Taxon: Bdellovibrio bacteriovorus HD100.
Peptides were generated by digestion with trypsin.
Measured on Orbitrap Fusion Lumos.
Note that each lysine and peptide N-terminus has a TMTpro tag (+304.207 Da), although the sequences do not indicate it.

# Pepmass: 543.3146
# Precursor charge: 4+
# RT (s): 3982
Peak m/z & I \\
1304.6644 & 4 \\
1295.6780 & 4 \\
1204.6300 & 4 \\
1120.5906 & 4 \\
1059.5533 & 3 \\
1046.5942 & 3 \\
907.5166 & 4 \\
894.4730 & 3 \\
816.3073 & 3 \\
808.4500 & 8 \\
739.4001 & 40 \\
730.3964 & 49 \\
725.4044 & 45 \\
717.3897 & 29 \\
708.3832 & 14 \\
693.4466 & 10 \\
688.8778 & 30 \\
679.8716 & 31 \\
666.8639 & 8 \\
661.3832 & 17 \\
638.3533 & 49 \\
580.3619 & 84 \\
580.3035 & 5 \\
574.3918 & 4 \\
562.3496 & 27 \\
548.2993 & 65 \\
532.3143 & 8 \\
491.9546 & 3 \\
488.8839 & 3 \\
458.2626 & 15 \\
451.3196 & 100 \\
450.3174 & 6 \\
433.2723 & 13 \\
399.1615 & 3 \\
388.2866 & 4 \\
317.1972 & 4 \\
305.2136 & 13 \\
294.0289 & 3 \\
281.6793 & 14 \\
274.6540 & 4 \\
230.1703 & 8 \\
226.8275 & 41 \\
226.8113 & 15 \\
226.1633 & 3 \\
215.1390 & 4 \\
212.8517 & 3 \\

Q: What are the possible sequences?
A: {"QDIFVRPDTTLEK": 0.99}

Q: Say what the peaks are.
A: 215.1390 is internal TL; 226.1633 is y1++; 281.6793 is y2-H2O++; 305.2136 is tag ion; 433.2723 is b1+; 451.3196 is y1+; 532.3143 is b6++; 548.2993 is b2+; 562.3496 is y2-H2O+; 580.3619 is y2+; 638.3533 is b8++; 661.3832 is b3+; 679.8716 is b9-H2O++; 688.8778 is b9++; 693.4466 is y3+; 730.3964 is b10-H2O++; 739.4001 is b10++; 808.4500 is b4+; 907.5166 is b5+; 1046.5942 is b6-NH3+

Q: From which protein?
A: Acetyl-CoA acyltransferase (Bd2070, Q6MLE2), residues 229 to 241.

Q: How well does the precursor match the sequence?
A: The mass error is +0.1 ppm, as the calculated m/z is 543.3145.

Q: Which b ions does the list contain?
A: b1, b2, b3, b4, b5, b6, b8, b9 and b10.